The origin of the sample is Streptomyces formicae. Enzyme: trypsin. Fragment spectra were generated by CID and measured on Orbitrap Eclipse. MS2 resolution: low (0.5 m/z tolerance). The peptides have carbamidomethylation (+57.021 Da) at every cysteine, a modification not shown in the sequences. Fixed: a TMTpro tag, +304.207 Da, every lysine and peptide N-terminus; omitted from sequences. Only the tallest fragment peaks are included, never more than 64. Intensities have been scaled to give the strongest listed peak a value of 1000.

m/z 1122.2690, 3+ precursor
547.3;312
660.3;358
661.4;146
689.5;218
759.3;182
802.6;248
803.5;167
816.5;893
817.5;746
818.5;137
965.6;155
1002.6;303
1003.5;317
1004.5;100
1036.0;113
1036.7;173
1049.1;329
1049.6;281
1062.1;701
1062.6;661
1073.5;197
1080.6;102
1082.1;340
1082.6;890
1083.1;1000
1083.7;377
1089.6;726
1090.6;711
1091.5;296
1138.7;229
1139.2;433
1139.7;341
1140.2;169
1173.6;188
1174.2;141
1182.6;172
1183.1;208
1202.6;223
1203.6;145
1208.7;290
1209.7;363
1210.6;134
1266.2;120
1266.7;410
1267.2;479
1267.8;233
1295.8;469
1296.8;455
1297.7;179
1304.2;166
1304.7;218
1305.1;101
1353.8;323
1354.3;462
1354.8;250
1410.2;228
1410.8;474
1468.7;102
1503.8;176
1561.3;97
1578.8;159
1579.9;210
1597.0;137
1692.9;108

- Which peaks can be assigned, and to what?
  y5 547.3, y6 660.3, y7 759.3, y8 816.5, y9 1002.6, y10 1089.6, y11 1202.6, y19++ 1036.0, b4 689.5, b5 802.6, b6 965.6, b7 1080.6, b8 1208.7, b9 1295.8, b12 1578.8, b17++ 1082.1, b18++ 1138.7, b19++ 1182.6, b21++ 1304.2, b23++ 1410.2, b20-H2O++ 1266.2, y6 isotope 661.4, b5 isotope 803.5, y11 isotope 1203.6, b9 isotope 1296.8

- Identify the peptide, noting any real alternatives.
  TLAVIYDQSPSVLTEQLISWGVLDADAR
Confidence: 0.99

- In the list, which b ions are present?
  b4, b5, b6, b7, b8, b9, b12, b17, b18, b19, b21 and b23.

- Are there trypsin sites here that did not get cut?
  Count: 0.